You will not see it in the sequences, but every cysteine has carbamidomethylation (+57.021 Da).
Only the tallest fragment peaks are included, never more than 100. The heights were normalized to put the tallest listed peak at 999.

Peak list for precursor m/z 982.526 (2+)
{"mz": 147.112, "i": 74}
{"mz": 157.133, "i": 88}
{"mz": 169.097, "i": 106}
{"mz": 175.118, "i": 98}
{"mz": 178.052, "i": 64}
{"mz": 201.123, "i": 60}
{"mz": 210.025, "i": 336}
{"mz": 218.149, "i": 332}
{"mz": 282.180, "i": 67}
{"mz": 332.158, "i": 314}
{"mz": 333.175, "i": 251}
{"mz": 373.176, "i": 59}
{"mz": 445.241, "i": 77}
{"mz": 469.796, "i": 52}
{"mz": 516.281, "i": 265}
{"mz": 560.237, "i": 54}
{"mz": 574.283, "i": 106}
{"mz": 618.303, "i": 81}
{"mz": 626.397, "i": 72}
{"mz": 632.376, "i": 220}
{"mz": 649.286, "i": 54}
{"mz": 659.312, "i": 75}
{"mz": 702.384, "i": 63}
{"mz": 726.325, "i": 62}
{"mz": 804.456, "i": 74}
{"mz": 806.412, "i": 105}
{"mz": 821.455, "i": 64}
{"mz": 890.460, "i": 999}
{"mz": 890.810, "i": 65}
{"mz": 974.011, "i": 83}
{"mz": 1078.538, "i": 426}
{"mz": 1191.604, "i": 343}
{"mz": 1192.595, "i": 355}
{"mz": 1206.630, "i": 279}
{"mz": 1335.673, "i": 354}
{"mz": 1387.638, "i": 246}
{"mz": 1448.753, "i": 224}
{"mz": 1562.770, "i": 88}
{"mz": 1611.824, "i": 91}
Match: ALPAYIEKGAEFELVDAK
Chance of being right: 0.99
Modifications: none | Calculated monoisotopic mass: 1963.0302 Da | Intensity explained: 63% | Backbone bonds with an ion: 10 of 17 | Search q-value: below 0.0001 | Source protein: Ribonucleoside-diphosphate reductase (nrdA, Q9I4I1) | Position in protein: 257-274
Fragment matches:
* 147.112 = y1
* 157.133 = a2
* 169.097 = int. PA
* 201.123 = y2-NH3
* 218.149 = y2
* 282.180 = b3
* 332.158 = int. PAY
* 333.175 = y3
* 445.241 = int. LPAY
* 516.281 = b5
* 574.283 = int. PAYIE
* 806.412 = y14^2
* 890.460 = y16^2
* 974.011 = p-NH3^2
* 1078.538 = y10
* 1206.630 = y11
* 1335.673 = y12
* 1448.753 = y13
* 1611.824 = y14

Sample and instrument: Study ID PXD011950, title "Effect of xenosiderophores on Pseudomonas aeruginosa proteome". The sample was sourced from Pseudomonas aeruginosa PAO1. Cells lysed by sonication; protein precipitated with ammonium acetate in methanol, reduced, alkylated and digested with trypsin; nanoLC-MS/MS on an EASY-nLC 1000 with a Q Exactive Plus, label-free shotgun proteomics. Recorded for this sample: strain: PAO1; material: cell lysate; medium: iron-starvation medium. Digest: trypsin.